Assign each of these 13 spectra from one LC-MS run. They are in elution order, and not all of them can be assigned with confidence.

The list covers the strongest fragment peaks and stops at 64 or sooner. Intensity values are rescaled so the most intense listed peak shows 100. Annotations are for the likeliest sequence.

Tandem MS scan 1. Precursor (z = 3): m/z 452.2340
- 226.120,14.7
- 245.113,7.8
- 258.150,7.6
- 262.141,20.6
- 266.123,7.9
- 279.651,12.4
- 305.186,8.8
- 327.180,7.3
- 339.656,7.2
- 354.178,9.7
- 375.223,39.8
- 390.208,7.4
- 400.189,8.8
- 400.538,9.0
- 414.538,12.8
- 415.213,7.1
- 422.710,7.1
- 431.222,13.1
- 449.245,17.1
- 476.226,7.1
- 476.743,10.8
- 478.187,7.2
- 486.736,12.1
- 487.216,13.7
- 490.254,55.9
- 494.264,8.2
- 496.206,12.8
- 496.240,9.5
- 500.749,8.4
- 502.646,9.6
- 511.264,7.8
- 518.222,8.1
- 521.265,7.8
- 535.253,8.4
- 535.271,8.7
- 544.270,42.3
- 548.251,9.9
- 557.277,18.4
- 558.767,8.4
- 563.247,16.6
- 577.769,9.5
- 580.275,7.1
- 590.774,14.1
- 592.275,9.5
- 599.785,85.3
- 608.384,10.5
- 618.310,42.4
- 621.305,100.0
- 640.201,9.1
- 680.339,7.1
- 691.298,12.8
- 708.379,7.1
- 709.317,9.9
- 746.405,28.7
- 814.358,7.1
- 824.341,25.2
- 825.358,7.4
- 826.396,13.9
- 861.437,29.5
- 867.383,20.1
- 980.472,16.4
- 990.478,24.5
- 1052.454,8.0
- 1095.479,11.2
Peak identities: 262.14 = y2 +DK, 375.22 = y3 +I, 490.25 = y4 +D, 618.31 = y5 +Q, 746.41 = y6 +K, 861.44 = y7 +D, 431.22 = y7(2+), 990.48 = y8 +E, 544.27 = y9(2+) +P, 621.31 = y11(2+) +AT(-18.01), 414.54 = y11(3+), 494.26 = b5, 980.47 = b9, 245.11 = y2-17, 422.71 = y7-17(2+), 486.74 = y8-18(2+), 487.22 = DKQD internal
Peptide candidates:
#1 LAT(-18.01)PEDKQDIDK	very likely
Elemental formula: C58H95N15O22
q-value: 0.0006
Protein: Septin-5 (SEPTIN5, Q99719)
Organism: Homo sapiens

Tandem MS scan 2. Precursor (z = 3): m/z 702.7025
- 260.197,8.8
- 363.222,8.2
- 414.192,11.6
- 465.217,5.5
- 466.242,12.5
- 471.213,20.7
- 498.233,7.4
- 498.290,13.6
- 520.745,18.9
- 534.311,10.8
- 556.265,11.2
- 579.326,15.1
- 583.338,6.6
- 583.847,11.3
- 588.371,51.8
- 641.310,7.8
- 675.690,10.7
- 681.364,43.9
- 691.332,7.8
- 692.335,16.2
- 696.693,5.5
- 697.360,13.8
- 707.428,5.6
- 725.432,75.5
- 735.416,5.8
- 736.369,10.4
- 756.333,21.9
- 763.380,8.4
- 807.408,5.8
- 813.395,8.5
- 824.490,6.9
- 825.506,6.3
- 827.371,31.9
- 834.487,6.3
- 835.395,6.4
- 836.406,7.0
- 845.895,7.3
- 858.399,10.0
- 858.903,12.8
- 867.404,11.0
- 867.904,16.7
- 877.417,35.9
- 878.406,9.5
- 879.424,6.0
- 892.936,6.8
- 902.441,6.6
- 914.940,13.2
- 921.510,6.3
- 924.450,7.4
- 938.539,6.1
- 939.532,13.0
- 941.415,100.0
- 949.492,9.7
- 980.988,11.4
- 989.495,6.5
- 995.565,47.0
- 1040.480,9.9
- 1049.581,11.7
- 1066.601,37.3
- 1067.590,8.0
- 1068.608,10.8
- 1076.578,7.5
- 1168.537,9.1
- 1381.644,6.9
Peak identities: 260.20 = y2 +LK, 588.37 = y6, 725.43 = y7 +H, 363.22 = y7(2+), 824.49 = y8 +V, 938.54 = y9 +N, 995.57 = y10 +G, 498.29 = y10(2+), 1066.60 = y11 +A, 583.34 = y12(2+) +V, 641.31 = b5, 756.33 = b6 +D, 827.37 = b7 +A, 414.19 = b7(2+), 941.42 = b8 +N, 471.21 = b8(2+), 1040.48 = b9 +V, 520.75 = b9(2+), 556.27 = b10(2+) +A, 1168.54 = b11 +G, 1381.64 = b13 +NV, 691.33 = b13(2+), 867.40 = b17(2+), 707.43 = y7-18, 921.51 = y9-17, 1049.58 = y11-17, 858.40 = b17-18(2+), 858.90 = b17-17(2+), 914.94 = b18-18(2+), 696.69 = parent-18(3+), 867.90 = b17(2+) 13C
Peptide candidates:
#1 (+27.99)-IMRPDDANVAGNVHGGTILK	likely

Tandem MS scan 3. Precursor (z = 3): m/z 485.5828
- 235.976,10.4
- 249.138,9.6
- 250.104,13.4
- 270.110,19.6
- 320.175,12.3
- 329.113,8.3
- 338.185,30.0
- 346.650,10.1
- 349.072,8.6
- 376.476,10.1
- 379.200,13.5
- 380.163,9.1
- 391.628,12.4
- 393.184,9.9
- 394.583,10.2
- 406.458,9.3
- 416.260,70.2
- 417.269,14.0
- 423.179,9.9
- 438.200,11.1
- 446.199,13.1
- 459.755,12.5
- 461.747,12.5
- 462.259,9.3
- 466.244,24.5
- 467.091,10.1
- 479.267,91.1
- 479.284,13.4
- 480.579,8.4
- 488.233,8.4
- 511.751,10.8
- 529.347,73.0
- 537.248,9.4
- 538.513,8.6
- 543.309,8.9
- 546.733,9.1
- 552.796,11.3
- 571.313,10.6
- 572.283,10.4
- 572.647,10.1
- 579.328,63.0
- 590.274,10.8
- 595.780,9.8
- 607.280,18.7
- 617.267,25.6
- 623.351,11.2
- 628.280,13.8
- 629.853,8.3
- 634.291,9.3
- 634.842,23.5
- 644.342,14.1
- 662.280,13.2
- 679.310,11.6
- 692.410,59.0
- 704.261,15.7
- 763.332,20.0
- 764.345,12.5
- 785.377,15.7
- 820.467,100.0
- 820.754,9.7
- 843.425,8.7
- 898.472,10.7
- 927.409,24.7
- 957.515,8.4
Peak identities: 416.26 = y3 +LQR, 529.35 = y4 +L, 692.41 = y5 +Y, 820.47 = y6 +Q, 479.27 = y7(2+) +H, 579.33 = y9(2+) +SI, 634.84 = y10(2+) +E(-18.01), 763.33 = b7, 617.27 = b6-18, 270.11 = a3, 338.19 = SIH internal, 466.24 = SIHQ internal
Peptide candidates:
#1 DAE(-18.01)SIHQYLLQR	likely
#2 D(-18.01)AESIHQYLLQR	long shot
Protein: Puromycin-sensitive aminopeptidase (NPEPPS, P55786)
Organism: Homo sapiens

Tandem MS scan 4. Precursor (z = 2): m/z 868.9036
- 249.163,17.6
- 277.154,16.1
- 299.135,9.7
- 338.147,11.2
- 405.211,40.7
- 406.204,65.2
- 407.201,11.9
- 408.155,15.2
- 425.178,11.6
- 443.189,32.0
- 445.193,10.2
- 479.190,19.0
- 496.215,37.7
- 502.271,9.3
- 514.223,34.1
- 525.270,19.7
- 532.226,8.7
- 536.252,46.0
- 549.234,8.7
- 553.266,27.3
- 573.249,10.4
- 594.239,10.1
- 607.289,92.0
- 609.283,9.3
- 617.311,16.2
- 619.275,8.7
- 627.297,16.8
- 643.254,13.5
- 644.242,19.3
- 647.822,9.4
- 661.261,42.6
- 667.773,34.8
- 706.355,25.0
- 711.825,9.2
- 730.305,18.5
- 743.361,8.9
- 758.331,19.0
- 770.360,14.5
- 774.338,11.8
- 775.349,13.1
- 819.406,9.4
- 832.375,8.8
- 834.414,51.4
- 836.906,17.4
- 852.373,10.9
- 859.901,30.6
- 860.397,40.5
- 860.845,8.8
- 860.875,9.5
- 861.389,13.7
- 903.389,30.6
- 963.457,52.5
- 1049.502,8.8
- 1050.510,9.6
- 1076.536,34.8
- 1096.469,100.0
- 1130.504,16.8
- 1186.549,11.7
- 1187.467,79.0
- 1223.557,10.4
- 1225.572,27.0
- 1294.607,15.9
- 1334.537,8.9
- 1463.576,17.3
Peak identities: none
Peptide candidates: no reliable match

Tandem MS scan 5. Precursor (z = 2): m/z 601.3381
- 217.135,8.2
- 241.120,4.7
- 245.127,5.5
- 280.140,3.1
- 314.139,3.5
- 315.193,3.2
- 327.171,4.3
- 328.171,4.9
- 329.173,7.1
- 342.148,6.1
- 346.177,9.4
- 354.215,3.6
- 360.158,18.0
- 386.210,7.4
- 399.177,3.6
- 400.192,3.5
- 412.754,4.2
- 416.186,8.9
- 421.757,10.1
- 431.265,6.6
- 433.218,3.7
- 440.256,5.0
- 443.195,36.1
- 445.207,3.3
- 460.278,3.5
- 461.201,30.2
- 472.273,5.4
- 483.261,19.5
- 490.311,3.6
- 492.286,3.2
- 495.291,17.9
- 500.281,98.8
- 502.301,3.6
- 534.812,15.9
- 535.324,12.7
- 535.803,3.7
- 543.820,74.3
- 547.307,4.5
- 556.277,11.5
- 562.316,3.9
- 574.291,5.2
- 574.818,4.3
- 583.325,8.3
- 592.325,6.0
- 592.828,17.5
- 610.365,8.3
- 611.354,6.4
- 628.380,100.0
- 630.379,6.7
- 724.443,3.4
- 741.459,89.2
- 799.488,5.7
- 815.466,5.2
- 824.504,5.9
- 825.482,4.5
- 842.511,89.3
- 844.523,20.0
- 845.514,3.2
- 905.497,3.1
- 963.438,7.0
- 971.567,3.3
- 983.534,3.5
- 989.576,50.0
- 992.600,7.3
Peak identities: 500.28 = y4, 628.38 = y5 +K, 741.46 = y6 +I, 842.51 = y7 +T, 421.76 = y7(2+), 989.58 = y8 +F, 495.29 = y8(2+), 543.82 = y9(2+) +P, 360.16 = b3 +DPF, 461.20 = b4 +T, 574.29 = b5 +I, 386.21 = y3-17, 483.26 = y4-17, 610.37 = y5-18, 611.35 = y5-17, 724.44 = y6-17, 824.50 = y7-18, 825.48 = y7-17, 412.75 = y7-18(2+), 971.57 = y8-18, 534.81 = y9-18(2+), 342.15 = b3-18, 443.20 = b4-18, 556.28 = b5-18, 592.33 = parent-18(2+), 592.83 = parent-17(2+), 217.14 = PF-28 internal, 245.13 = PF internal, 346.18 = PFT internal
Peptide candidates:
#1 DPFTIKPLDR	near certain
Elemental formula: C55H88N14O16
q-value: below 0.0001
Protein: Transketolase (TKT, P29401)
Organism: Homo sapiens

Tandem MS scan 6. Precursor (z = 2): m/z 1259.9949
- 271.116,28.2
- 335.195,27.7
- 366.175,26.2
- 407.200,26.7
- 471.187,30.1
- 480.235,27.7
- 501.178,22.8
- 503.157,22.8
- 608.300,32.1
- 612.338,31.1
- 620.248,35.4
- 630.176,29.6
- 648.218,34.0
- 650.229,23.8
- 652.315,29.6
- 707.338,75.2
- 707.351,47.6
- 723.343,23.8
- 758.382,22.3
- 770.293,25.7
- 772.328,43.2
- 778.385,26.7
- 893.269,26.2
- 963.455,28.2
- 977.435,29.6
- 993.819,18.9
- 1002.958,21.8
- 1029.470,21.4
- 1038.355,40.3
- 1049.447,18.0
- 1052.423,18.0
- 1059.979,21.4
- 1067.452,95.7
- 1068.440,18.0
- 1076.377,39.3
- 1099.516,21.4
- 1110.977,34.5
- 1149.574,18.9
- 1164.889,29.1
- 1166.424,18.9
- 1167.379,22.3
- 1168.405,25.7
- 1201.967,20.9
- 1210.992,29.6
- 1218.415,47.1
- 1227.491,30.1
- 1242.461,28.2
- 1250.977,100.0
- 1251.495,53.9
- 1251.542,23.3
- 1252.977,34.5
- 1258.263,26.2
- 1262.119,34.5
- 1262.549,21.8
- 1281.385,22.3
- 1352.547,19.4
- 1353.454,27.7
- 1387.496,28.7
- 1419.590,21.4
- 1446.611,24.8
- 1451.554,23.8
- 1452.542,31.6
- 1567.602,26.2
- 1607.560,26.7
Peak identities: 407.20 = y3 +MEK, 707.34 = y6 +TQA, 778.39 = y7 +A, 1067.45 = y9 +DC(+71.04), 648.22 = b6, 1038.36 = b9 +DM(+15.99)Q, 1166.42 = b10 +Q, 1451.55 = b13 +DAV, 1049.45 = y9-18, 501.18 = b5-18, 893.27 = b8-17, 1250.98 = parent-17(2+)
Peptide candidates:
#1 NADMSEDM(+15.99)QQDAVDC(+71.04)ATQAMEK selected as M+1	long shot
#2 NADMSEDM(+15.99)QQ(+0.98)DAVDC(+71.04)ATQAMEK	long shot
#3 NADMSEDM(+15.99)Q(+0.98)QDAVDC(+71.04)ATQAMEK	long shot
#4 N(+0.98)ADMSEDM(+15.99)QQDAVDC(+71.04)ATQAMEK	long shot

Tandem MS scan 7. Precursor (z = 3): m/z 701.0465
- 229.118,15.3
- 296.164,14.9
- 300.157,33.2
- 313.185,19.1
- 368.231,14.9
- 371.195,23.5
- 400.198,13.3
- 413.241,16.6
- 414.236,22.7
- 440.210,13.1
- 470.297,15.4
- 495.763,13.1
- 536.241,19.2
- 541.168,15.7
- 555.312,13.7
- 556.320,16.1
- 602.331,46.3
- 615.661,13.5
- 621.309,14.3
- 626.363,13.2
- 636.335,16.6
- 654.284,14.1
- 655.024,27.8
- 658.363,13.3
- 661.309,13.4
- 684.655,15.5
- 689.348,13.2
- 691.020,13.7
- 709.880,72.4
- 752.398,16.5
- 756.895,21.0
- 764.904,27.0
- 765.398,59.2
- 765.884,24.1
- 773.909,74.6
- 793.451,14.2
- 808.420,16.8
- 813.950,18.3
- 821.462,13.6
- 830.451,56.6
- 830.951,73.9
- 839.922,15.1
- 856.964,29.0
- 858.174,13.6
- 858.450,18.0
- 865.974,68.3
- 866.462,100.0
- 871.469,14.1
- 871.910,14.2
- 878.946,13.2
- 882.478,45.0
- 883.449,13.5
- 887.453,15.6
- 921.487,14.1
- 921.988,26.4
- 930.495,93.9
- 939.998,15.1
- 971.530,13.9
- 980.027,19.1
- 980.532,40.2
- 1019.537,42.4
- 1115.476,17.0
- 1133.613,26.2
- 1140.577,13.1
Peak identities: 882.48 = y8, 1019.54 = y9 +H, 602.33 = y11(2+) +AL, 709.88 = y13(2+) +SQ, 773.91 = y14(2+) +Q, 830.45 = y15(2+) +L, 865.97 = y16(2+) +A, 930.50 = y17(2+) +E, 980.03 = y18(2+) +V, 371.20 = b4, 555.31 = b6 +AL, 368.23 = y3-17, 764.90 = y14-18(2+), 765.40 = y14-17(2+), 856.96 = y16-18(2+), 921.49 = y17-18(2+), 921.99 = y17-17(2+), 971.53 = y18-17(2+), 752.40 = b8-18, 229.12 = VE internal, 300.16 = AVE internal, 413.24 = VEAL internal, 830.95 = y15(2+) 13C, 980.53 = y18(2+) 13C
Peptide candidates:
#1 AAVEALQSQALHAT(-18.01)SQQPLR	long shot
#2 AAVEALQSQALHATS(-18.01)QQPLR	long shot

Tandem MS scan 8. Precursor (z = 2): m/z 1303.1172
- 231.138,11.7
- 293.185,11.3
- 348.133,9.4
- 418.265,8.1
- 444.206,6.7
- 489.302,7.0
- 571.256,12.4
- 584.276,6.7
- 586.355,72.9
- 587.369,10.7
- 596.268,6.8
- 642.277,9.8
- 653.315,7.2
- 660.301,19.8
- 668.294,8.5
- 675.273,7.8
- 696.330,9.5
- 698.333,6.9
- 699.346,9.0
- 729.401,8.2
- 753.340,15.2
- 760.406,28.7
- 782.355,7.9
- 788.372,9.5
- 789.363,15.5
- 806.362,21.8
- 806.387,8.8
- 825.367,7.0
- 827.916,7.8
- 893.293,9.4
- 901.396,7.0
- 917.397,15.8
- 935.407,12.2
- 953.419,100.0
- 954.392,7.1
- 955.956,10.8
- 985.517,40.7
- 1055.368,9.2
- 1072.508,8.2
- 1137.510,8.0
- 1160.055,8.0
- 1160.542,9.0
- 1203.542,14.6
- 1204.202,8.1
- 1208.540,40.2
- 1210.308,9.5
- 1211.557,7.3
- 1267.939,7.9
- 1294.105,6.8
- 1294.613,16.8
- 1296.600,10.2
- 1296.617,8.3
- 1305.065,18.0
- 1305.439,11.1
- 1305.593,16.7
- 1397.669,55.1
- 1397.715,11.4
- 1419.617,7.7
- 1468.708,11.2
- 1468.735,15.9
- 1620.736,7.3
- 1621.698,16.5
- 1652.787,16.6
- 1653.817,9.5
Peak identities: 418.27 = y4, 489.30 = y5 +A, 586.36 = y6 +P, 760.41 = y7 +C(+71.04), 985.52 = y10 +PGA, 1397.67 = y16, 699.35 = y16(2+), 1468.71 = y17 +A, 1652.79 = y19 +PS, 1072.51 = y24(2+), 696.33 = b7, 753.34 = b8 +G, 953.42 = b10 +AE, 1137.51 = b12 +PS, 1208.54 = b13 +A, 1305.59 = b14 +P, 1419.62 = b16 +GG, 1620.74 = b19 +GGS, 231.14 = y2-17, 444.21 = b5-18, 806.36 = b9-18, 935.41 = b10-18, 1294.11 = parent-18(2+), 1294.61 = parent-17(2+)
Peptide candidates:
#1 SISSSSFGAEPSAPGGGGSPGAC(+71.04)PALGTK	very likely
Elemental formula: C109H173N31O41S
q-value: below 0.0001
Protein: Reticulon-3 (RTN3, O95197)
Organism: Homo sapiens

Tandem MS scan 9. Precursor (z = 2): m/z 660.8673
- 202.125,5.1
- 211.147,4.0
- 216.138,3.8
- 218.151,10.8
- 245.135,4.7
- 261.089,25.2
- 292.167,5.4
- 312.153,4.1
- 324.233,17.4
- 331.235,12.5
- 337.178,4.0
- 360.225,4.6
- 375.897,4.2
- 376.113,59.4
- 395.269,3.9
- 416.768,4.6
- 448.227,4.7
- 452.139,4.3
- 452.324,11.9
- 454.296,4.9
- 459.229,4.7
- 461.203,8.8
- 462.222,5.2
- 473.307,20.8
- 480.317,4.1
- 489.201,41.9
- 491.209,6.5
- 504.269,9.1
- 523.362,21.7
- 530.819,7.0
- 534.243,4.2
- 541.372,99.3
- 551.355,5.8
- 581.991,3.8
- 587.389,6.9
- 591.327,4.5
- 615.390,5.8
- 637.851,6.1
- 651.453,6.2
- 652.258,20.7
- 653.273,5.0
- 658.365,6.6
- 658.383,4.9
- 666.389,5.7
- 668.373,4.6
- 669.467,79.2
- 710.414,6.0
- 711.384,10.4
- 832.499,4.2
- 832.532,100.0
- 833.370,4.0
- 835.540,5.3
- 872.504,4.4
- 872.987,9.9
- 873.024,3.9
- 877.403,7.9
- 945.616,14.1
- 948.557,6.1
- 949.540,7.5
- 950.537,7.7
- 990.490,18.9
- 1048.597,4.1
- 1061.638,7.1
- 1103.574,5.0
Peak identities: 218.15 = y2 +AK, 331.24 = y3 +L, 541.37 = y5 +PL, 669.47 = y6 +K, 832.53 = y7 +Y, 416.77 = y7(2+), 945.62 = y8 +I, 473.31 = y8(2+), 530.82 = y9(2+) +D, 261.09 = b2 +YN(-17.03), 376.11 = b3 +D, 489.20 = b4 +I, 652.26 = b5 +Y, 877.40 = b7 +KP, 990.49 = b8 +L, 1103.57 = b9 +L, 461.20 = a4, 292.17 = YK internal, 452.32 = KPLL internal
Peptide candidates:
#1 YN(-17.03)DIYKPLLAK	likely

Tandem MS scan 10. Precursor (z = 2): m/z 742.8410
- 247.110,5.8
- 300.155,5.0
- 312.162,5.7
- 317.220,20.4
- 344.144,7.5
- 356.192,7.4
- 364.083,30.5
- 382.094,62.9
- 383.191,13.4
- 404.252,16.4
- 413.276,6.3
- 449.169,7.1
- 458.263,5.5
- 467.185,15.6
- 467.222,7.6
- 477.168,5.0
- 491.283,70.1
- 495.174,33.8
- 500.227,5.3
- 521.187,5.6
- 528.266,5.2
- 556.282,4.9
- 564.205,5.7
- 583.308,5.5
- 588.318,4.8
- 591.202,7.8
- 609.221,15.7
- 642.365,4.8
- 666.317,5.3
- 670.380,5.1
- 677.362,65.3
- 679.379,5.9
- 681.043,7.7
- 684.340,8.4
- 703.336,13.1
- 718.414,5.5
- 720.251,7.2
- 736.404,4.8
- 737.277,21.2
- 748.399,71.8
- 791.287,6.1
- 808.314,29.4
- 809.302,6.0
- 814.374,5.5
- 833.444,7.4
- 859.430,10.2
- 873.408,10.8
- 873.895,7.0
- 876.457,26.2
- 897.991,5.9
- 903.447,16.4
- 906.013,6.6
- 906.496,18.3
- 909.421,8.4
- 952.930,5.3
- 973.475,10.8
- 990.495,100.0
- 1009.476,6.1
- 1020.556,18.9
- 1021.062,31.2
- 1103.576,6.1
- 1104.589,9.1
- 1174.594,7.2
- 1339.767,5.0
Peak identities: 317.22 = y3 +LGK, 404.25 = y4 +S, 491.28 = y5 +S, 677.36 = y6 +W, 748.40 = y7 +A, 876.46 = y8 +Q, 990.50 = y9 +N, 1103.58 = y10 +L, 382.09 = b3 +C(+47.98)TE, 495.17 = b4 +L, 609.22 = b5 +N, 737.28 = b6 +Q, 808.31 = b7 +A, 859.43 = y8-17, 973.48 = y9-17, 364.08 = b3-18, 477.17 = b4-18, 591.20 = b5-18, 720.25 = b6-17, 791.29 = b7-17, 467.19 = a4, 356.19 = LNQ internal, 500.23 = NQAW internal
Peptide candidates:
#1 C(+47.98)TELNQAWSSLGK	very likely
Elemental formula: C61H97N17O24S
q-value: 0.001
Protein: Spectrin alpha chain, non-erythrocytic 1 (SPTAN1, Q13813)
Organism: Homo sapiens

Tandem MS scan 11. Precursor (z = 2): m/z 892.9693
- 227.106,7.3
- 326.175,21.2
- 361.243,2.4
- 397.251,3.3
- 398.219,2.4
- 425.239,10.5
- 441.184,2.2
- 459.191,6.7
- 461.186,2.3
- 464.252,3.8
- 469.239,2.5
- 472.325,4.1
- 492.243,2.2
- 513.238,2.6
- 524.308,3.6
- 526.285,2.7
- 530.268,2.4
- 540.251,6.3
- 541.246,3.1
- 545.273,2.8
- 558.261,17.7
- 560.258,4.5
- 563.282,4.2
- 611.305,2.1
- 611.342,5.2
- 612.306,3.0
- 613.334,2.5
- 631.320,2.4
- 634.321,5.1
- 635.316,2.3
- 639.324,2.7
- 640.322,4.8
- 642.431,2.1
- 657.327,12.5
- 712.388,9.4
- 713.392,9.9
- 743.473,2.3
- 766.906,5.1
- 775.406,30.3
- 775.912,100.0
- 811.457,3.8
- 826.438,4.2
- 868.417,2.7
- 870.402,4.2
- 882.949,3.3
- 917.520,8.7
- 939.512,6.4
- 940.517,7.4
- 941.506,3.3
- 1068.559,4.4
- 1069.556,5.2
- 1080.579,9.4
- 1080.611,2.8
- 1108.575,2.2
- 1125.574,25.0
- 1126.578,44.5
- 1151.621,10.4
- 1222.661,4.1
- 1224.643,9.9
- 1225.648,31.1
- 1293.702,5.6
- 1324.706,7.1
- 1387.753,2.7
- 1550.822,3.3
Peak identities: 472.33 = y4, 642.43 = y6 +GL, 743.47 = y7 +T, 917.52 = y8 +C(+71.04), 1080.58 = y9 +Y, 1151.62 = y10 +A, 1222.66 = y11 +A, 1293.70 = y12 +A, 492.24 = b4, 563.28 = b5 +A, 634.32 = b6 +A, 868.42 = b8 +AY, 545.27 = b5-18, 464.25 = a4
Peptide candidates:
#1 LTNYAAAYC(+71.04)TGLLLAR	very likely
Elemental formula: C80H129N21O23S
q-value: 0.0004
Protein: Large ribosomal subunit protein uL18 (RPL5, P46777)
Organism: Homo sapiens

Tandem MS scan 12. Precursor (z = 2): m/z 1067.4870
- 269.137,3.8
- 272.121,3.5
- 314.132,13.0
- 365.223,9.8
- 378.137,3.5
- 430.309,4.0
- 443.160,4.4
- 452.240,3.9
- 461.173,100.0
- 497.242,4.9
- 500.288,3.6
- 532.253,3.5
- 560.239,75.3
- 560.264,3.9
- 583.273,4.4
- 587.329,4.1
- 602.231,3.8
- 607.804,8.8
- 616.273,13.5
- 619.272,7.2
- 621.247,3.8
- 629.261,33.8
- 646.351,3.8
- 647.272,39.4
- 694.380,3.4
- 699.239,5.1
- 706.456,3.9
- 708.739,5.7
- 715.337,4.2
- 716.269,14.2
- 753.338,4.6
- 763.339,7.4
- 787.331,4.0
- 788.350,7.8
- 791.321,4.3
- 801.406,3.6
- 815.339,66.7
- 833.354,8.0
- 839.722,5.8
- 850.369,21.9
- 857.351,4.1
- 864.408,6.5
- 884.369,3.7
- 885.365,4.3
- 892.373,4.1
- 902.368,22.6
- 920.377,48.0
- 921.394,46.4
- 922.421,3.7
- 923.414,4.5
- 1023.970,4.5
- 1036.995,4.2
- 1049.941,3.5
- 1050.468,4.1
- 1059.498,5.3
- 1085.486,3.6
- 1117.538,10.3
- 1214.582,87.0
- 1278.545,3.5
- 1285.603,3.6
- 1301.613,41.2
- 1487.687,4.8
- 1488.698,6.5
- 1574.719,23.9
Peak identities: 616.27 = y4, 763.34 = y5 +F, 850.37 = y6 +S, 921.39 = y7 +A, 1117.54 = y9 +PV, 1214.58 = y10 +P, 607.80 = y10(2+), 1301.61 = y11 +S, 1487.69 = y12 +W, 1574.72 = y13 +S, 461.17 = b4, 560.24 = b5 +V, 647.27 = b6 +S, 833.35 = b7 +W, 920.38 = b8 +S, 443.16 = b4-18, 629.26 = b6-18, 815.34 = b7-18, 902.37 = b8-18, 619.27 = a6, 1488.70 = y12 13C
Peptide candidates:
#1 (+27.99)-DSVMVSWSPPVASFDYYR	very likely
Elemental formula: C98H136N22O30S
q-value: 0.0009
Protein: Tenascin-R (TNR, Q92752)
Organism: Homo sapiens

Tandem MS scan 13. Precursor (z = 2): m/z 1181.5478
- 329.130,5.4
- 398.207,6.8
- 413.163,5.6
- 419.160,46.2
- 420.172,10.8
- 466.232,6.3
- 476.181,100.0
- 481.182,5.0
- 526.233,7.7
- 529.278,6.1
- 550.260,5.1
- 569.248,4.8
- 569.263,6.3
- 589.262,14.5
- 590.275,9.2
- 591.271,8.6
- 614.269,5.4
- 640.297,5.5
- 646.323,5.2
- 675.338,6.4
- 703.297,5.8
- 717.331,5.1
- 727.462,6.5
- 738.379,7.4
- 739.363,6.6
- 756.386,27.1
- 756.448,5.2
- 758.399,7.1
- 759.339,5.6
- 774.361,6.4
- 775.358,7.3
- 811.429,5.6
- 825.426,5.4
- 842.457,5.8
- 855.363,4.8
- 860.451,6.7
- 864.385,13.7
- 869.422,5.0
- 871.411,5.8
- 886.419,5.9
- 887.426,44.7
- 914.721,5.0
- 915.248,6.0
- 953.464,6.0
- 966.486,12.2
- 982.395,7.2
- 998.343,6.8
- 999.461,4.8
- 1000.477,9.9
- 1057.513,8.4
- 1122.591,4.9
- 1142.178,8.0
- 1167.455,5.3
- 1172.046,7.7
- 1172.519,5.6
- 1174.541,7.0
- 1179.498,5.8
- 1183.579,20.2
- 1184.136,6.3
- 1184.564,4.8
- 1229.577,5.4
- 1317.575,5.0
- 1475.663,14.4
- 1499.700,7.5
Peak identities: 419.16 = y3 +PC(+71.04)E, 476.18 = y4 +G, 589.26 = y5 +I, 717.33 = y6 +Q, 864.39 = y7 +F, 1179.50 = y9 +WE, 1475.66 = y12 +PAQ, 756.39 = b8, 887.43 = b9 +M, 1183.58 = b12 +PAQ, 640.30 = b7-17, 738.38 = b8-18, 739.36 = b8-17, 869.42 = b9-18, 329.13 = GPC(+71.04) internal
Peptide candidates:
#1 IAGTNAEVMPAQWEFQIGPC(+71.04)E	very likely
Elemental formula: C104H156N26O33S2
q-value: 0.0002
Protein: Glutamine synthetase (GLUL, P15104)
Organism: Homo sapiens

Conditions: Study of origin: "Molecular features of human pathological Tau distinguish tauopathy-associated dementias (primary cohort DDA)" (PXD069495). Biological source: Homo sapiens. Conditions of this sample: material: cerebral cortex; clinical group: chronic traumatic encephalopathy; extract: sarkosyl-insoluble fraction. enzyme=trypsin. Analysis was carried out on timsTOF Pro.